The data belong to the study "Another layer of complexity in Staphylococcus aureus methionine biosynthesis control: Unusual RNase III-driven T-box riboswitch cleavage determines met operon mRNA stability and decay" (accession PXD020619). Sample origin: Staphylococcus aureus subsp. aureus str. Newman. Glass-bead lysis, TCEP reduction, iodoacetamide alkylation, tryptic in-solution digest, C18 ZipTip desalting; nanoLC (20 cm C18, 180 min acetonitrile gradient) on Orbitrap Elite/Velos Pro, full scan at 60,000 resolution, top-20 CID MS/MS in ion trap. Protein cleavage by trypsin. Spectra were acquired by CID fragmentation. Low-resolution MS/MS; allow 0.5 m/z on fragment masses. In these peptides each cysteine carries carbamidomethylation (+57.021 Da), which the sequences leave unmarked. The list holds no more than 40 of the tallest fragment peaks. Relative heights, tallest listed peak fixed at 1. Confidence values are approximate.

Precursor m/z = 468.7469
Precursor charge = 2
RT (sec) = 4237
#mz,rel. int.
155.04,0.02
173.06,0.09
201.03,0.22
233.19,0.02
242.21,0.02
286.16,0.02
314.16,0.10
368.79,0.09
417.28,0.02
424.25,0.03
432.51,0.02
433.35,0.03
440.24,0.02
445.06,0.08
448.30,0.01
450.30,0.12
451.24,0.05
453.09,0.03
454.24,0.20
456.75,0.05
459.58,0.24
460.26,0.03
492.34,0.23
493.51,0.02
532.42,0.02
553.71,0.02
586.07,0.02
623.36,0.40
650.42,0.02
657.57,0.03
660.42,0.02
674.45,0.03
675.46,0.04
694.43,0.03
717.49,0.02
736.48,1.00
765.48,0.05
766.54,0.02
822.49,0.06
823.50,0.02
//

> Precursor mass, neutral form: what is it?
Computed: 935.479 Da. Method: (m/z − 1.00728) × 2.

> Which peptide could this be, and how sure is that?
AEIMPTFK
Confidence: 0.99

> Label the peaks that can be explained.
a2 (173.06), b2 (201.03), a3 (286.16), b3 (314.16), y6++ (368.79), a4 (417.28), y7-H2O++ (424.25), y7++ (433.35), prec-H2O++ (459.58), y4 (492.34), y4 M+1 (493.51), y5 (623.36), y6 (736.48)

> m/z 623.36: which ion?
m/z 623.36: y5, the last 5 residues (MPTFK), charge 1+.

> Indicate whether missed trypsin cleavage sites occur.
Missed cleavages: none.

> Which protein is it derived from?
Haloacid dehalogenase-like hydrolase (NWMN_2221, A0A0H3KIF3), residues 108 to 115.